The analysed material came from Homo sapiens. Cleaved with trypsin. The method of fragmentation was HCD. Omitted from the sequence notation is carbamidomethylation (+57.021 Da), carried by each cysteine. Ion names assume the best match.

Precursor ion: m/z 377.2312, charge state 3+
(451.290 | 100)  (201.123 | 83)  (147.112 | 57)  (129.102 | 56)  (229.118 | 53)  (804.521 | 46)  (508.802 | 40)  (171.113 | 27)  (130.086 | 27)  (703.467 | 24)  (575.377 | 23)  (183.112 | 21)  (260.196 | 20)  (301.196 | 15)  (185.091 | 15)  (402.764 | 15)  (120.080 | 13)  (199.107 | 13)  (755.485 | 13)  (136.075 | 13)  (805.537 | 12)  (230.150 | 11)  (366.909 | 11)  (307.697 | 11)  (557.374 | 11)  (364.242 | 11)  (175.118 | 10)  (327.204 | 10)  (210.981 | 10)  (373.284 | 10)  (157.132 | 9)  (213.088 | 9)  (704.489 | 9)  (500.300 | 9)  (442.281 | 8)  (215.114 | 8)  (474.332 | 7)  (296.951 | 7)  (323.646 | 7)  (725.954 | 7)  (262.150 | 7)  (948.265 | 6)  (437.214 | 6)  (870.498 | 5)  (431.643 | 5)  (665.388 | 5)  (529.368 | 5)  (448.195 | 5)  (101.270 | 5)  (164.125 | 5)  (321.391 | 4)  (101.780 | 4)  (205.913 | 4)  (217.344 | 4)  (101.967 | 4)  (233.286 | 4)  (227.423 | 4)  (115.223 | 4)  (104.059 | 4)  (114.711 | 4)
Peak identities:
ion	m/z
y1+	147.112
y2+	260.196
y3+	373.284
y4+	474.332
y5+	575.377
y6+	703.467
y7+	804.521
y7++	402.764
y8++	451.290
y8+++	301.196
y9++	508.802
b2+	229.118
b8+	870.498
y1-H2O+	129.102
y1-NH3+	130.086
y5-H2O+	557.374
y8-H2O++	442.281
a2+	201.123
internal PT-CO	171.113
internal DP-CO	185.091
internal PT	199.107
internal DP	213.088
internal TK	230.150
internal PTK	327.204
Peptide call: LDPTKTTLLK (confidence 99%)
Chemical formula: C51H92N12O16
Precursor error: -3.2 ppm
Share of listed intensity explained: 72%
Source protein: Protein NDRG1 (NDRG1, Q92597)
Organism: Homo sapiens
Order taken from the database: none